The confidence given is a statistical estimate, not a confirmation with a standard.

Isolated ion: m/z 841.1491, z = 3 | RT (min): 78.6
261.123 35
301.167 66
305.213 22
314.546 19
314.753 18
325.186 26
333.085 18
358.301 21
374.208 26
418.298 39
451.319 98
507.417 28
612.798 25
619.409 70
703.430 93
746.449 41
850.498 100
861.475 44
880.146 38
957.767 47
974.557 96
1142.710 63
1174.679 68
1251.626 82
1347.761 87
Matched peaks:
ion	m/z
y1 +K(tmtpro)	451.319
y4 +GTH	746.449
y5 +D	861.475
y6 +I	974.557
y9 +PYL	1347.761
b1 +(tmtpro)-L	418.298
b4 +GLD	703.430
b5 +F	850.498
b8 +PNL	1174.679
internal PY	261.123
internal PNL	325.186
internal LPY	374.208
tag ion	305.213
Possible identities:
- (tmtpro)-LGLDFPNLPYLIDGTHK(tmtpro) | very strong, 99%
PTMs: a TMTpro tag on the N-terminus and a TMTpro tag on K17
Calculated monoisotopic mass: 2520.4237 Da
Matched intensity: 61%
Cleavages seen: 8 of 16
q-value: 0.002
Stretches of unproven order: G2-D4, P6-L8, P9-L11, G14-H16

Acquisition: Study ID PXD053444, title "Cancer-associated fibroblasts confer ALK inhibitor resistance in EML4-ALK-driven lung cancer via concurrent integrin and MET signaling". organism=Homo sapiens. Urea lysis, reduction/alkylation, Lys-C digestion, TMTpro 16-plex labelling, pooling, high-pH reversed-phase fractionation into 24 concatenated fractions; nanoLC C18 120-min gradient, Q Exactive HF-X, top-20 DDA. Sample details: run type: fraction series; extract: whole proteome (no phospho-enrichment); tmt channels: vehicle (DMSO) or ALK inhibitor (AL1), monoculture or coculture with fibroblasts, 4 replicates each; fraction: 09.